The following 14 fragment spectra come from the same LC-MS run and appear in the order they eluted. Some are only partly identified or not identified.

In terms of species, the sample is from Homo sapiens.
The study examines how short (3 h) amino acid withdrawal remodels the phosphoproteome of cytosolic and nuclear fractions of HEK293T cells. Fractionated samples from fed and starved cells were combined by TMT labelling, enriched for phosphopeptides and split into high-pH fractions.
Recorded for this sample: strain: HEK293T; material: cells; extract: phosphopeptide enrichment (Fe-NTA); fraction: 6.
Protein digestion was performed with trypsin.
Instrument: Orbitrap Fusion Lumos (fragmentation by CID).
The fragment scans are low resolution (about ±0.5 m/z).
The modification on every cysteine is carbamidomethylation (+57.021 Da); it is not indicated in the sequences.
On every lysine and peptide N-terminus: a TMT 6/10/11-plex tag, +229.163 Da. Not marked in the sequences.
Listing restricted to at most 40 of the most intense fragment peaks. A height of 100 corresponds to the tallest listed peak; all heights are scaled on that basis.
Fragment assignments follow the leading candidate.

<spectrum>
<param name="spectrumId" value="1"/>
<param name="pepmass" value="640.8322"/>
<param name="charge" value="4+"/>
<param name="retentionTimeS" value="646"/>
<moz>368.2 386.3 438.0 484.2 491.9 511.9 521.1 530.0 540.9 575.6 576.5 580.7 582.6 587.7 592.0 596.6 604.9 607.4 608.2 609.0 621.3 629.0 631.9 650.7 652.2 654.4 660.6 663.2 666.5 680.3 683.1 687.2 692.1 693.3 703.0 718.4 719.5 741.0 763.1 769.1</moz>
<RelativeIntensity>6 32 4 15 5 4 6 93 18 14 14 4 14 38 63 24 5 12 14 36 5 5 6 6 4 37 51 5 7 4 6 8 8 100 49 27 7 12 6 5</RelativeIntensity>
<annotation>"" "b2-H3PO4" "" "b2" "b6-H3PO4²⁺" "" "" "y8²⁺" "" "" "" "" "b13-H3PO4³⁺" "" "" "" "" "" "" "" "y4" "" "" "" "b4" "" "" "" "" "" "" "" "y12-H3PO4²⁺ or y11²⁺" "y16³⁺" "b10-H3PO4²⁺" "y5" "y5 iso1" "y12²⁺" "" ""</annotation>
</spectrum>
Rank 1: SS(+79.97)PAAKPGST(+79.97)PSRPSSAK (50%); SS(+79.97)PAAKPGS(+79.97)TPSRPSSAK (20%); S(+79.97)SPAAKPGST(+79.97)PSRPSSAK (15%); S(+79.97)SPAAKPGS(+79.97)TPSRPSSAK (5%)
The peaks do not settle the modification site.

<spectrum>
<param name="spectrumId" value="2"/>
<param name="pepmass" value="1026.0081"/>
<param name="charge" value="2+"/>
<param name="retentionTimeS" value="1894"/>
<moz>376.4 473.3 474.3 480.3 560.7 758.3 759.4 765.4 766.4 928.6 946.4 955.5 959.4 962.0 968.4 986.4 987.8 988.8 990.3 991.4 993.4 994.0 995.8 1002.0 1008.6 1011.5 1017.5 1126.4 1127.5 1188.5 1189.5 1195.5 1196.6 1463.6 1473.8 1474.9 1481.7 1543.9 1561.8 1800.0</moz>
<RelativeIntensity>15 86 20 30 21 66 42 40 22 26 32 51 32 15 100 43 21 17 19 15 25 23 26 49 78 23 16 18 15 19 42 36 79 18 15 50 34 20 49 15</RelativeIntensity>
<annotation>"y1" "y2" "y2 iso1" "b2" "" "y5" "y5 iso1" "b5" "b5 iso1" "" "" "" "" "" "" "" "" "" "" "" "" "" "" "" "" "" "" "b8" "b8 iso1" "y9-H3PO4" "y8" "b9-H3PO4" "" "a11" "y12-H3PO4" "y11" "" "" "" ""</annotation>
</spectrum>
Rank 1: YSPTSPTYS(+79.97)PTSPK (95%)
Chemical formula: C84[13C]8H142N17[15N]2O31P | Share of listed intensity explained: 39%

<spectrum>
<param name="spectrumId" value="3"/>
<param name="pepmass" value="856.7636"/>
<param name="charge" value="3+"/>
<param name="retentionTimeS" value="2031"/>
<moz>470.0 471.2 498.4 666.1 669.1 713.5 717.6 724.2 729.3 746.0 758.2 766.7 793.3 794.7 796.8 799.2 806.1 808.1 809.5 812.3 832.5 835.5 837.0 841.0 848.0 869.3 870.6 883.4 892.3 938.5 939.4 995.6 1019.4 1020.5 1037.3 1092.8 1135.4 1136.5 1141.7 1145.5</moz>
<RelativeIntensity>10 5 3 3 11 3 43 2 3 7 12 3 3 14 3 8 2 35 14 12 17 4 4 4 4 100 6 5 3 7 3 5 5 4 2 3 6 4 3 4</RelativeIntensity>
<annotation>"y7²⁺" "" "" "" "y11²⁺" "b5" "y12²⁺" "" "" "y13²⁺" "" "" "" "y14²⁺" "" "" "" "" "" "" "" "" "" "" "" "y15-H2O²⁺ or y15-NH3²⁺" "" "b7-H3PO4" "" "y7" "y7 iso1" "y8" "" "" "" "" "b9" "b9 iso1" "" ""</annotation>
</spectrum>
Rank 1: VPASETS(+79.97)PGPPPM(+15.99)GPPPPSSK (65%); VPASET(+79.97)SPGPPPM(+15.99)GPPPPSSK (10%); VPAS(+79.97)ETSPGPPPM(+15.99)GPPPPSSK (10%)
The peaks do not settle the modification site.

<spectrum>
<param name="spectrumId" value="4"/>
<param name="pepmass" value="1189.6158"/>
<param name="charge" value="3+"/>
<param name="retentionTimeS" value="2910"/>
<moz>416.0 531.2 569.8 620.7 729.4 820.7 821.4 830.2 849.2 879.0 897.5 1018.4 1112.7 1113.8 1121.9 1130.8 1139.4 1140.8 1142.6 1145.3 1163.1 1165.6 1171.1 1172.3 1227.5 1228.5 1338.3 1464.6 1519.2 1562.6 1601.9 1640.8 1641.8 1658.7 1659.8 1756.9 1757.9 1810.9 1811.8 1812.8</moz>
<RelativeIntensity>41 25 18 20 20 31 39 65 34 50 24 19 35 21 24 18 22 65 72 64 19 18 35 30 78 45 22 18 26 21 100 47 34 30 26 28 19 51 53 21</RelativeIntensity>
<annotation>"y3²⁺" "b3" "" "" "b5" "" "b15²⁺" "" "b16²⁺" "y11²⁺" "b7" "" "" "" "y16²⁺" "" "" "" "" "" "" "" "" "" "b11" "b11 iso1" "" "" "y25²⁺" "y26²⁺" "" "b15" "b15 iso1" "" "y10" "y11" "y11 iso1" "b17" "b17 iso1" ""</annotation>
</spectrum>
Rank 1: TLSPTPASATAPTSQGIPTS(+79.97)DEESTPKK (60%); TLSPTPASATAPTSQGIPT(+79.97)SDEESTPKK (15%); TLSPTPASATAPTSQGIPTSDEEST(+79.97)PKK (10%); something unlisted (15%)
The peaks do not settle the modification site.

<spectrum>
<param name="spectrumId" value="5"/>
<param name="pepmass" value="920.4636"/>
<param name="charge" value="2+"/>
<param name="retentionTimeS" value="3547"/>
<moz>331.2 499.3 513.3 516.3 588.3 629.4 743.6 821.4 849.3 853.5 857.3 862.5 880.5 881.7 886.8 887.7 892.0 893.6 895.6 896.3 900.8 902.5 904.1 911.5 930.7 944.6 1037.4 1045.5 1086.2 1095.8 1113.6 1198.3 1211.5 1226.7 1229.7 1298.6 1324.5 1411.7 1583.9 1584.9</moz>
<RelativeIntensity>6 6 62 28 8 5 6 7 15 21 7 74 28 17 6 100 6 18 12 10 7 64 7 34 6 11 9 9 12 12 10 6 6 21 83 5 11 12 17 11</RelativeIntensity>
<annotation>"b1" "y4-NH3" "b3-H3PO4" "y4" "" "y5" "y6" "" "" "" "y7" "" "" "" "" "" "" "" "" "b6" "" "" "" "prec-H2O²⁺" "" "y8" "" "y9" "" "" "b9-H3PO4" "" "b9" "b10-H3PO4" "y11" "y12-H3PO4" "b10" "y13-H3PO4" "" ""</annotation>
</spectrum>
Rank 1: TIS(+79.97)PSTSNNIPLMR (99%)
Chemical formula: C72[13C]4H132N20[15N]O27PS | Share of listed intensity explained: 42%

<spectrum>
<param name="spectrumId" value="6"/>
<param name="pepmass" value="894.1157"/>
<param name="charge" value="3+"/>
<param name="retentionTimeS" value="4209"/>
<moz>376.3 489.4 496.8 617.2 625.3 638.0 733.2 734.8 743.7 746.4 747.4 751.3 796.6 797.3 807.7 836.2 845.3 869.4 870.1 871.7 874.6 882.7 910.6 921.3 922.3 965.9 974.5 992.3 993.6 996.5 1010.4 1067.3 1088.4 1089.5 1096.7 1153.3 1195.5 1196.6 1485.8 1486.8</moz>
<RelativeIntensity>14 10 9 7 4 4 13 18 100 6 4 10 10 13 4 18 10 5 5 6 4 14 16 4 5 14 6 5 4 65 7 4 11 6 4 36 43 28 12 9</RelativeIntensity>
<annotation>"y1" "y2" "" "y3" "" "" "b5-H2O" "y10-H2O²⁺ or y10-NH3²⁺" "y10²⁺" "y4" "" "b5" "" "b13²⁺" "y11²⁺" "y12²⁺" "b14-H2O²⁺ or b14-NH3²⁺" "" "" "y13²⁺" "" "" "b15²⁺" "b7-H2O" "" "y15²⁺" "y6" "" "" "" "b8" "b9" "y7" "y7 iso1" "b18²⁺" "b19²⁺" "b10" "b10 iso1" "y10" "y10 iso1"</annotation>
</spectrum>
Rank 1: AS(+79.97)PSVSTAGQPNWNLDEQLK (85%); ASPS(+79.97)VSTAGQPNWNLDEQLK (10%)
The peaks do not settle the modification site.
Chemical formula: C108[13C]8H185N28[15N]2O40P | Share of listed intensity explained: 76%

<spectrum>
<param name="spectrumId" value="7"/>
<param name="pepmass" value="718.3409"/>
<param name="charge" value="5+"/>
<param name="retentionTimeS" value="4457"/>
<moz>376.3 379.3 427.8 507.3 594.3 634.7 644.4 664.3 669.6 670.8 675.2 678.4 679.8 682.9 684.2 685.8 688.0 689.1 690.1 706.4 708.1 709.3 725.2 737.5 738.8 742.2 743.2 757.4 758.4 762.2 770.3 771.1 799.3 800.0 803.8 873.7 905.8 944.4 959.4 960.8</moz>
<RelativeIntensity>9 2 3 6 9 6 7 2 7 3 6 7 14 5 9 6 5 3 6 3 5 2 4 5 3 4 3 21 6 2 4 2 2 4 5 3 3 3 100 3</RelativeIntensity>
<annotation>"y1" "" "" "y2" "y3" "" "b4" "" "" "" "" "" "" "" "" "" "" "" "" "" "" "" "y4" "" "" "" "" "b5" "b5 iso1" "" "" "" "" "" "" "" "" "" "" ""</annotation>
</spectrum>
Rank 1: DSLVLPPTQSSSDSS(+79.97)PPEVSGPSSSQMSMK (35%); DSLVLPPTQSSSDS(+79.97)SPPEVSGPSSSQMSMK (10%); DSLVLPPTQSSS(+79.97)DSSPPEVSGPSSSQMSMK (10%); DSLVLPPTQSS(+79.97)SDSSPPEVSGPSSSQMSMK (10%); something unlisted (35%)
The peaks do not settle the modification site.

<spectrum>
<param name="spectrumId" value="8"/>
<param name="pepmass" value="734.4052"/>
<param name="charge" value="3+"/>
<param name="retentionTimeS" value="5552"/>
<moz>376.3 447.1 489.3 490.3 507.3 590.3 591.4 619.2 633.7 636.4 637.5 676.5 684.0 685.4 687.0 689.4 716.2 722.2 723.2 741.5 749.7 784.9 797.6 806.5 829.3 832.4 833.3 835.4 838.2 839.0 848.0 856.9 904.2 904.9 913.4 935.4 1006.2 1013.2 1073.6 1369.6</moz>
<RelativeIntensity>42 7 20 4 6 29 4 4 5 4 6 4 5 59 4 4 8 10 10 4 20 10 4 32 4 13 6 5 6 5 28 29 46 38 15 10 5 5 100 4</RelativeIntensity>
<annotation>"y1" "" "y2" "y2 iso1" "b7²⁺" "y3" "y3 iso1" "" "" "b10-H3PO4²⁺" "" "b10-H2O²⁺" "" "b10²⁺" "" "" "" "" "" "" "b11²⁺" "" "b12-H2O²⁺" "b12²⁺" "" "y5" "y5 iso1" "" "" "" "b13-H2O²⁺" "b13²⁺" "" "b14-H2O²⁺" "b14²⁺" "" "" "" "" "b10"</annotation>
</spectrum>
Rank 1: LSTS(+79.97)TTIENIEITIK (25%); LSTSTT(+79.97)IENIEITIK (20%); LSTST(+79.97)TIENIEITIK (15%); LS(+79.97)TSTTIENIEITIK (15%); something unlisted (25%)
The peaks do not settle the modification site.

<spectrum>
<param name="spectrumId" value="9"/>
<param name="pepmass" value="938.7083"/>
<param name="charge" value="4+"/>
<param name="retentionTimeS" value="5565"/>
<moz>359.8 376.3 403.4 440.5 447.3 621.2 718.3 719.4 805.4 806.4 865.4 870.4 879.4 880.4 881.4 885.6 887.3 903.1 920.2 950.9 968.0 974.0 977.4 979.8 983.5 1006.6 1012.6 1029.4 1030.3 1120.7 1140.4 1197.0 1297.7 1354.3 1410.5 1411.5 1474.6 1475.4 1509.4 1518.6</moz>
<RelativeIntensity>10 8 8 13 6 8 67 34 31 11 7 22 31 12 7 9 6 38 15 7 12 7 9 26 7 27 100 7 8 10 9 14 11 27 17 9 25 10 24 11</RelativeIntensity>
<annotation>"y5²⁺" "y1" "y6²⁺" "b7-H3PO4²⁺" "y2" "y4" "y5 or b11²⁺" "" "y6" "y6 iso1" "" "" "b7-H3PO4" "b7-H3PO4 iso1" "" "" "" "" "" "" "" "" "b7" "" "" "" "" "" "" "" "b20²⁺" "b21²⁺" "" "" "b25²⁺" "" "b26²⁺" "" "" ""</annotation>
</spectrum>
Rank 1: HSVTAAT(+79.97)PPPS(+79.97)PTSGESGDLLSNLLQSPSSAK (10%); HSVTAATPPPS(+79.97)PTSGESGDLLS(+79.97)NLLQSPSSAK (10%); HS(+79.97)VTAATPPPS(+79.97)PTSGESGDLLSNLLQSPSSAK (10%); HSVTAAT(+79.97)PPPSPTSGES(+79.97)GDLLSNLLQSPSSAK (5%); something unlisted (65%)
The peaks do not settle the modification site.

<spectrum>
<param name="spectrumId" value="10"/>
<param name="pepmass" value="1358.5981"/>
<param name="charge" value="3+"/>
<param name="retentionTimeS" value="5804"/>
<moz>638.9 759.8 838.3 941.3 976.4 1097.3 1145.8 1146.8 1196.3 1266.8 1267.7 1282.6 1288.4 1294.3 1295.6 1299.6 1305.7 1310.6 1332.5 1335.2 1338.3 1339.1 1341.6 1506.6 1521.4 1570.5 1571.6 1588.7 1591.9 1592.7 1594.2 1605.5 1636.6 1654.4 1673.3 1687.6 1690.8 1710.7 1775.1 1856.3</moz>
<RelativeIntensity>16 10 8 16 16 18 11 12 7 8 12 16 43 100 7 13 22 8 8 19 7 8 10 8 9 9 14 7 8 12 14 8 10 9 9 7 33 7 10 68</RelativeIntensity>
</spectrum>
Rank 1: none found

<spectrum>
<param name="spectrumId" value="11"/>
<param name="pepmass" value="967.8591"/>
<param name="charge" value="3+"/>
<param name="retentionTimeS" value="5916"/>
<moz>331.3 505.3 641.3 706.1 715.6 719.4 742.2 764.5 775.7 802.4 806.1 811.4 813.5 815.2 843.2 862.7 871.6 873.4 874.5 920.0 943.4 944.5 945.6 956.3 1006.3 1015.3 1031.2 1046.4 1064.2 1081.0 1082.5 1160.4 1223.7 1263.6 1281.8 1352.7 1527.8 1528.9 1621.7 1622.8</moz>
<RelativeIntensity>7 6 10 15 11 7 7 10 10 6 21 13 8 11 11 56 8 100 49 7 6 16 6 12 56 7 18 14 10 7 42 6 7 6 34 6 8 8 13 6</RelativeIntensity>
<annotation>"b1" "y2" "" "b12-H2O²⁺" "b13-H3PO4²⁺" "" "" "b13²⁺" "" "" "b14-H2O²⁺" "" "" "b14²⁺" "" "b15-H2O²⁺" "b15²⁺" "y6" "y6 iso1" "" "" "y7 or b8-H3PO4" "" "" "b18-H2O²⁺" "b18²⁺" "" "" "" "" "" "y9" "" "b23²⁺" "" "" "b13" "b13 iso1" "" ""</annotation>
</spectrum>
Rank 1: TPPS(+79.97)VGPPSVTVVTLESAPSALEK (50%); TPPSVGPPS(+79.97)VTVVTLESAPSALEK (20%); TPPSVGPPSVT(+79.97)VVTLESAPSALEK (10%); T(+79.97)PPSVGPPSVTVVTLESAPSALEK (5%)
The peaks do not settle the modification site.

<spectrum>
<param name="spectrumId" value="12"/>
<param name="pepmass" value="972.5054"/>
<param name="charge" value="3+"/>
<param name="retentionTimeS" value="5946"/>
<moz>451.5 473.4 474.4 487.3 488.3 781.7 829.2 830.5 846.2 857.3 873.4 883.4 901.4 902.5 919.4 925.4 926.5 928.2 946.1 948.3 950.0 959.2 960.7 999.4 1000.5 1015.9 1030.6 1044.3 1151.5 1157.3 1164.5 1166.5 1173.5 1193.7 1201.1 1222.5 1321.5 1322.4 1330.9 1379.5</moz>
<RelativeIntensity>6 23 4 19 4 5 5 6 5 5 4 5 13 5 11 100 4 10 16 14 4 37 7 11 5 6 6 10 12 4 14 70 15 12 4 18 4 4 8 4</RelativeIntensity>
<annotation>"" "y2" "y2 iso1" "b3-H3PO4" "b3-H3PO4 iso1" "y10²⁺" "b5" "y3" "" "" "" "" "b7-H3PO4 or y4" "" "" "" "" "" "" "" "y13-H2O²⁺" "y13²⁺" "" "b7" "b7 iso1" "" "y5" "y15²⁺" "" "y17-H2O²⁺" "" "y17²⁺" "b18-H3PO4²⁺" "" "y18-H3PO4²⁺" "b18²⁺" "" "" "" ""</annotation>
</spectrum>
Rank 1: STS(+79.97)PFGIPEEASEMLEAKPK (80%); S(+79.97)TSPFGIPEEASEMLEAKPK (10%); ST(+79.97)SPFGIPEEASEMLEAKPK (5%)
The peaks do not settle the modification site.

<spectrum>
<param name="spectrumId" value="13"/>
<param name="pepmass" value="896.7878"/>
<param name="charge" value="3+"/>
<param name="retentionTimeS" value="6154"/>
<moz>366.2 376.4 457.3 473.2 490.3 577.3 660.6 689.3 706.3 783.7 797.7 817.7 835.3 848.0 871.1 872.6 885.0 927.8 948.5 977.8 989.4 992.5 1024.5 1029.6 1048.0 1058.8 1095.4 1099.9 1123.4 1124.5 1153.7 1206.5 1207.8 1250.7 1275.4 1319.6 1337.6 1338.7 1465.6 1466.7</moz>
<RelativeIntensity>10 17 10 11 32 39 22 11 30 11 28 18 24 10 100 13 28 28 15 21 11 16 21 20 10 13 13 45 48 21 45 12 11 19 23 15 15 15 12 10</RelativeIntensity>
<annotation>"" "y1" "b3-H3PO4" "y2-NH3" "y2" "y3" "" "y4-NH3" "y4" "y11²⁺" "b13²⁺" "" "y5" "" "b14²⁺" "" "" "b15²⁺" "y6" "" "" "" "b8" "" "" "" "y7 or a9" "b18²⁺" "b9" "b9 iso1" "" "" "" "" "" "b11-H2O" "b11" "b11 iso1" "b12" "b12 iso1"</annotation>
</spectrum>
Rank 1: TGS(+79.97)PGSEVVTLQQFLEESNK (80%); TGSPGS(+79.97)EVVTLQQFLEESNK (15%); T(+79.97)GSPGSEVVTLQQFLEESNK (5%)
The peaks do not settle the modification site.

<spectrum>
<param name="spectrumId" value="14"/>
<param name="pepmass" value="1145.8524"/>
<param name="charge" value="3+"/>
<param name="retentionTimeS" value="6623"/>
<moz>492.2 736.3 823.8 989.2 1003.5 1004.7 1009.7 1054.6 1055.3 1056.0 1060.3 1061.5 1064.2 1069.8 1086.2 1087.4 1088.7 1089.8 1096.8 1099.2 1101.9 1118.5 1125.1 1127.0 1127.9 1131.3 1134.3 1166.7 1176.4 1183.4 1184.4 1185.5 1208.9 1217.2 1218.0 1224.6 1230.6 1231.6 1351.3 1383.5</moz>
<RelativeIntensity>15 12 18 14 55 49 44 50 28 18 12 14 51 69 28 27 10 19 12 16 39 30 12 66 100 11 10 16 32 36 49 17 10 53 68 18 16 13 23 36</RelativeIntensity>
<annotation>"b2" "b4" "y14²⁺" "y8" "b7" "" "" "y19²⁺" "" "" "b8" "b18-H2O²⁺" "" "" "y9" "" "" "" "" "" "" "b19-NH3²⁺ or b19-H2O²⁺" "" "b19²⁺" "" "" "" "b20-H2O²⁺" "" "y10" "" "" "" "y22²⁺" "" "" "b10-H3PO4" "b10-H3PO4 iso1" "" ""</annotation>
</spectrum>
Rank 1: FDPFGPIGTS(+79.97)PPGPNPDHLPPPGYDDM(+15.99)YL (80%); FDPFGPIGT(+79.97)SPPGPNPDHLPPPGYDDM(+15.99)YL (10%)
The peaks do not settle the modification site.